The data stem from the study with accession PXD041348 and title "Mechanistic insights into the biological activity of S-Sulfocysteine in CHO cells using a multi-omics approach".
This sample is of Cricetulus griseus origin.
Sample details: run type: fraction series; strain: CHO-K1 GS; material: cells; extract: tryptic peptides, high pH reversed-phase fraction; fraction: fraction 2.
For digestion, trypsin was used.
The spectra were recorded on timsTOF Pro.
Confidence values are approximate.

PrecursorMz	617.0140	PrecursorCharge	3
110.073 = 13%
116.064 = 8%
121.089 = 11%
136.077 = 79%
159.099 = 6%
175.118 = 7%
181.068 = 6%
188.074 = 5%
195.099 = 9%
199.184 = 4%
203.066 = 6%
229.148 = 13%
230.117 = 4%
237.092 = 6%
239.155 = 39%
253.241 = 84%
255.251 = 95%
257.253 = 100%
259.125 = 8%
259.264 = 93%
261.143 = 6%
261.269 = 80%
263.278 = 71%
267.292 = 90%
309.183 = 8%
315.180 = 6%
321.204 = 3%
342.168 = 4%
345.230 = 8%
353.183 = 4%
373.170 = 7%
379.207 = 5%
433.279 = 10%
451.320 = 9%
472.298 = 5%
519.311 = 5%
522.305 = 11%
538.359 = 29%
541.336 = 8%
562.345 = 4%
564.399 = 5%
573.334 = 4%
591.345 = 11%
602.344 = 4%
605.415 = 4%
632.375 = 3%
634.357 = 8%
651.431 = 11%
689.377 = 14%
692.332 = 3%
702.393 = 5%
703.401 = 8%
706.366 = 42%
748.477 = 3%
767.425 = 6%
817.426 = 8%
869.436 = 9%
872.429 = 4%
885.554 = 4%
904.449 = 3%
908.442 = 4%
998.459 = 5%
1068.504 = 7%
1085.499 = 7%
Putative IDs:
#1 [TMTpro]-QASDYESLISK[TMTpro]	confident
Modifications: a TMTpro tag on the N-terminus and a TMTpro tag on K11; Molecular formula: C69[13C]14H135N15[15N]4O27; Calculated monoisotopic mass: 1848.0126 Da; Intensity explained: 19%; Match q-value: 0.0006; Residues whose order the peaks leave open: A2-S3
Fragment annotation:
| m/z | ion |
|---|---|
| 451.320 | y1 |
| 538.359 | y2 |
| 651.431 | y3 |
| 433.279 | b1 |
| 591.345 | b3 |
| 706.366 | b4 |
| 869.436 | b5 |
| 998.459 | b6 |
| 1085.499 | b7 |
| 573.334 | b3-H2O |
| 136.077 | immonium Y |